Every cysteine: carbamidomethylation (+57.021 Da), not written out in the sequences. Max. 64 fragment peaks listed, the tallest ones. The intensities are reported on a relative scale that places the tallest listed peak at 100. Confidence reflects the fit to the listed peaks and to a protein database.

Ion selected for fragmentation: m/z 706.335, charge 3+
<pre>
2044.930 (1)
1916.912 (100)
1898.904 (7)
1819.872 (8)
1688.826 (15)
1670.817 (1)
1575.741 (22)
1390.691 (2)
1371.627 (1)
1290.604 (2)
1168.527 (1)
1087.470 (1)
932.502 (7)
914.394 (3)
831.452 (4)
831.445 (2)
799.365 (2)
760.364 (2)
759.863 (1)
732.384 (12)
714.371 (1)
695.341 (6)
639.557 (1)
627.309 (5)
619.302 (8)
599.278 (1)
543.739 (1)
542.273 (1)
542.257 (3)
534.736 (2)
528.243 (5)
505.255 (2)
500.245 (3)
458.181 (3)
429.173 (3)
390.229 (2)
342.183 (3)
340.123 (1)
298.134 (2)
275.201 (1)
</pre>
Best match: AEPMLGEVGDDATVINDDKK (very strong)
Modified residues: none | Calculated monoisotopic mass: 2115.9994 Da | Explained intensity: 91% | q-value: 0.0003 | Termini: one end was not made by the enzyme | Residues whose order the peaks leave open: A1-E2, G9-A12
Identified fragments: 1916.912 [y18], 1575.741 [y15], 1688.826 [y16], 732.384 [y6], 1819.872 [y17], 619.302 [y5], 1898.904 [y18-H2O], 932.502 [y8], 695.341 [y13 2+], 528.243 [internal PMLGE], 627.309 [internal PMLGEV], 831.452 [y7], 342.183 [internal PML], 458.181 [internal INDD], 542.257 [b5], 429.173 [b4], 390.229 [y3], 1290.604 [y12], 505.255 [y4], 298.134 [b3], 760.364 [y14 2+ 13C], 1670.817 [y16-H2O], 275.201 [y2], 759.863 [y14 2+], 714.371 [y6-H2O], 599.278 [b6]

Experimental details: Protease used: trypsin.